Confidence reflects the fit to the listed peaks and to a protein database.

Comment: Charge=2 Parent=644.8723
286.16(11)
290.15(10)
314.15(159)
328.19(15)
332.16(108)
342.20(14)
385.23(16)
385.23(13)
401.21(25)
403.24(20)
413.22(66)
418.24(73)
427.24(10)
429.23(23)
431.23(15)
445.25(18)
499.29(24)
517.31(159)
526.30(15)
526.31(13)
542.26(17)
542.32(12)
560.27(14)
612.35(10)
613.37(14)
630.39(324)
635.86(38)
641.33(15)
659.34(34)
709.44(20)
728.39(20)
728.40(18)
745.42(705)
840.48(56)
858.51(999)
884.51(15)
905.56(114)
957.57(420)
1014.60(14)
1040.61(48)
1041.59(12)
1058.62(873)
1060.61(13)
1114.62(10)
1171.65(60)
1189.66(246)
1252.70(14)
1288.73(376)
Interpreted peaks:
290.15	y2
314.15	b3-H2O
328.19	int(VLD)
332.16	b3
342.20	int(LDI)
401.21	y3-NH3
403.24	a4
413.22	b4-H2O
418.24	y3
429.23	int(TVLD)
431.23	b4
445.25	int(MTVL)
517.31	y4
526.31	b5-H2O
613.37	y5-NH3
630.39	y5
635.86	parent-H2O²⁺
641.33	b6-H2O
659.34	b6
728.39	y6-NH3
745.42	y6
858.51	y7
957.57	y8
1040.61	y9-H2O
1041.59	y9-NH3
1058.62	y9
1114.62	b10
1171.65	y10-H2O
1189.66	y10
1288.73	parent
Peptide matches:
* VMTVLDIVKDR (high)
PTMs: none | Calculated mass: 1287.7221 Da | Measured neutral mass: 1287.730 Da | Residues the ladder does not order: none

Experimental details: Biological source: Chryseobacterium nematophagum. Recorded for this sample: material: culture supernatant (secreted proteins); time: overnight culture; extract: TCA precipitation. The digesting enzyme was trypsin. Analysis was carried out on timsTOF HT.